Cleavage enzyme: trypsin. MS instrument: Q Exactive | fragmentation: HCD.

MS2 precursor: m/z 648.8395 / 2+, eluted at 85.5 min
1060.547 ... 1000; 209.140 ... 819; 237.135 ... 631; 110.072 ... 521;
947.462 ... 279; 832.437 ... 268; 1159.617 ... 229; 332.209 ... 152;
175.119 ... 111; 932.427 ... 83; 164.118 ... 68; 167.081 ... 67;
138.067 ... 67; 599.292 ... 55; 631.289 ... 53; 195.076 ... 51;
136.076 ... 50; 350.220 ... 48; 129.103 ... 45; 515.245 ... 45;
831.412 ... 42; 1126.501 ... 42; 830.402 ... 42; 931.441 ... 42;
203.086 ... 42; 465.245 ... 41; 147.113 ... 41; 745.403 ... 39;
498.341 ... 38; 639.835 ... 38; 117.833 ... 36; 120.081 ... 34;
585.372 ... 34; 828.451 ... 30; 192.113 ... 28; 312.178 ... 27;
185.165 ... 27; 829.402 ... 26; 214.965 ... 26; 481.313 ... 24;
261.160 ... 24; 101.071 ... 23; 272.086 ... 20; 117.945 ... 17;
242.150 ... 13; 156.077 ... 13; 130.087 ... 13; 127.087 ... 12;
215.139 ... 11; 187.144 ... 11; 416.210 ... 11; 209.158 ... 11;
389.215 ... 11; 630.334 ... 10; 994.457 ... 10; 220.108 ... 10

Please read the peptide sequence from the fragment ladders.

The 2+ precursor ion, m/z 648.8395, has neutral mass 1295.664 Da.

The y series is read from the C-terminus and starts from water plus a proton (19.018):
y1 175.119: +156.101 = R
y? 498.341: +323.222 = an unread stretch
y? 585.372: +87.031 = S
y? 745.403: +160.031 = C(+57.02)
y? 832.437: +87.034 = S
y? 947.462: +115.025 = D
y? 1060.547: +113.085 = L/I
y? 1159.617: +99.070 = V
MH+ - last y ion: 137.05 = H

b series read N-terminus first; origin at a proton (1.007):
b2 237.135: +236.128 = possibly H + V
b3 350.220: +113.085 = L/I
b4 465.245: +115.025 = D

That gives HVLDSC[Carbamidomethyl]S<323.222>R; these steps do not settle the rest. Read L as L or I.

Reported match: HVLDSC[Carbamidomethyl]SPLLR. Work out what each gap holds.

The gap of 323.222 is PLL, calculated 323.221.
Calculated mass 1295.666 Da; observed 1295.664 Da.

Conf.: 0.99
Fragment assignments: {"1060.547": "y9", "209.140": "a2", "237.135": "b2", "110.072": "imm H", "947.462": "y8", "832.437": "y7", "1159.617": "y10", "332.209": "b3-H2O", "175.119": "y1", "350.220": "b3", "465.245": "b4", "745.403": "y6", "498.341": "y4", "639.835": "parent-H2O 2+", "585.372": "y5", "481.313": "y4-NH3"}